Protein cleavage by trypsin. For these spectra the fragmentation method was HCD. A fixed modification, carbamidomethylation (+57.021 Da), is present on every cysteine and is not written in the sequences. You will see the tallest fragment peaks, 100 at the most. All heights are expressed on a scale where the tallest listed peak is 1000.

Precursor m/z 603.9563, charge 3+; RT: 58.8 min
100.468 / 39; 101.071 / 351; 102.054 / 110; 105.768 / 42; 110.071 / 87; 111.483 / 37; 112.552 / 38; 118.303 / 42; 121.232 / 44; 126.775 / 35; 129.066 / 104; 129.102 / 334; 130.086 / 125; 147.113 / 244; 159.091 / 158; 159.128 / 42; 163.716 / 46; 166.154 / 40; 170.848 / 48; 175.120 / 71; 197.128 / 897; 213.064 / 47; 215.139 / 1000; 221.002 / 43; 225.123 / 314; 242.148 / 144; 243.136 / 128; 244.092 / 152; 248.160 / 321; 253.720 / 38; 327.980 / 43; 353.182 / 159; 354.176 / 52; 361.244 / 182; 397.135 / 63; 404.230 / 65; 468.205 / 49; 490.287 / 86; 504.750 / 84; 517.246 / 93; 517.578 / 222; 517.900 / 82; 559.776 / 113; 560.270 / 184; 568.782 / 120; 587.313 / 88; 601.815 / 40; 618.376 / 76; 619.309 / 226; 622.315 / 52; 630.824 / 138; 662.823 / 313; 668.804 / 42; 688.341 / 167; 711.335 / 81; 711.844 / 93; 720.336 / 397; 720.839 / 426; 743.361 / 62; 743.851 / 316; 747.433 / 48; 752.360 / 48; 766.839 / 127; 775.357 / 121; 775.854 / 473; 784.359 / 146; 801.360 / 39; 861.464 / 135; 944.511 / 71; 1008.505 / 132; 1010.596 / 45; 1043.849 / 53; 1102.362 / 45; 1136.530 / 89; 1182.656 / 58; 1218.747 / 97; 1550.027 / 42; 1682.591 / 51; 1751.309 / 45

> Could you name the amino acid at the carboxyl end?
Lysine (K)

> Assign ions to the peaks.
147.11 y1
248.16 y2
361.24 y3
490.29 y4
618.38 y5
747.43 y6
861.46 y7
1008.51 y8
504.75 y8(2+)
568.78 y9(2+)
619.31 y10(2+)
662.82 y11(2+)
720.34 y12(2+)
784.36 y13(2+)
243.14 b2
129.10 y1-H2O
130.09 y1-NH3
559.78 y9-H2O(2+)
560.27 y9-NH3(2+)
630.82 y11-CH4SO(2+)
688.34 y12-CH4SO(2+)
711.34 y12-H2O(2+)
775.36 y13-H2O(2+)
775.85 y13-NH3(2+)
225.12 b2-H2O
353.18 b3-H2O
468.21 b4-H2O
102.05 a1
215.14 a2
242.15 internal-LQ
244.09 internal-QD
101.07 Q immonium
720.84 y12(2+)+i

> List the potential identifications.
ELQDSTQM[Oxidation]NEKELTK
Chance of being right: 0.99

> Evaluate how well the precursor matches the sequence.
Theory gives m/z 603.9560; the error is then +0.5 ppm.

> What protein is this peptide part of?
Cullin-2 (CUL2, Q13617), residues 598 to 612.

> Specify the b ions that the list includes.
b2.

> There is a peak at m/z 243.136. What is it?
m/z 243.136: b2, the first 2 residues (EL), charge 1+.